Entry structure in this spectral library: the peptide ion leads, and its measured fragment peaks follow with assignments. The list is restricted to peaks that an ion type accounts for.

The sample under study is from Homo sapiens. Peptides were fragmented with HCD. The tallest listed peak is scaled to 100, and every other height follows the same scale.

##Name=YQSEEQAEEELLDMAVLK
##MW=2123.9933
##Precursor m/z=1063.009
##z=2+
217.082=15.82 SE internal;
260.197=33.30 y2;
275.103=33.08 b2-NH3;
292.129=100.00 b2;
342.203=15.92 LLD internal;
346.125=20.69 SEE internal;
359.265=23.60 y3;
361.151=14.37 b3-H2O;
379.161=22.71 b3;
430.303=29.64 y4;
474.185=20.04 QSEE internal;
490.193=18.80 b4-H2O;
561.344=43.77 y5;
637.249=17.04 b5;
676.370=56.74 y6;
789.456=35.52 y7;
902.547=28.10 y8;
1031.588=31.74 y9;
1160.622=50.10 y10;
1289.664=66.06 y11;
1360.704=82.86 y12;
1471.742=27.73 y13-NH3;
1488.761=36.16 y13;
1617.812=32.10 y14;
1746.842=14.65 y15;
1833.888=59.57 y16
Estimated confidence: 99%